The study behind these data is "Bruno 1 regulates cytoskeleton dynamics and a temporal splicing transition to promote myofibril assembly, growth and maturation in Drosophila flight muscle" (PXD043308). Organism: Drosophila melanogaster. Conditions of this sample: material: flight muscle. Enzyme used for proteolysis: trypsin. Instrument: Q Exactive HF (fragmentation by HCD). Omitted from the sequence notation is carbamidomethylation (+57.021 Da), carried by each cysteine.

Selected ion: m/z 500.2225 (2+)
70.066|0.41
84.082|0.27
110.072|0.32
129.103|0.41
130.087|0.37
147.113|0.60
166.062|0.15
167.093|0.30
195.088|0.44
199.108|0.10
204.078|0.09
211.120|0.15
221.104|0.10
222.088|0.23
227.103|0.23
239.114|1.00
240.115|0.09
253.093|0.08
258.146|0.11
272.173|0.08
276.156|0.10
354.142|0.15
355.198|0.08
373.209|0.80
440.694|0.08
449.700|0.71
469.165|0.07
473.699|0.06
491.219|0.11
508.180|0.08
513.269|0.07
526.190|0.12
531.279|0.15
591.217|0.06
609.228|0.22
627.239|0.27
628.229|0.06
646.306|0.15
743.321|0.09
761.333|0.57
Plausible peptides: {"THDDGTPEK": "99%"}
Molecular formula: C40H62N12O18
Error: -0.1 ppm
Intensity explained: 83%
Bond coverage: 8 of 8
From protein: 60S ribosomal protein L27 (RpL27, Q9VBN5)
Position in protein: 28-36
Measured neutral mass: 998.430 Da
Order taken from the database: none
Peak labels: y1 at 147.113, y2 at 276.156, y3 at 373.209, y5 at 531.279, y6 at 646.306, y7 at 761.333, y8²⁺ at 449.700, b2 at 239.114, b3 at 354.142, b4 at 469.165, b5 at 526.190, b6 at 627.239, y1-H2O at 129.103, y1-NH3 at 130.087, y2-H2O at 258.146, y3-H2O at 355.198, y5-H2O at 513.269, y7-H2O at 743.321, y8-H2O²⁺ at 440.694, b2-H2O at 221.104, b5-H2O at 508.180, b6-H2O at 609.228, a2 at 211.120, precursor-H2O²⁺ at 491.219, internal TP at 199.108, internal PE at 227.103, internal HD at 253.093, Imm-P at 70.066, Imm-K-NH3 at 84.082, Imm-H at 110.072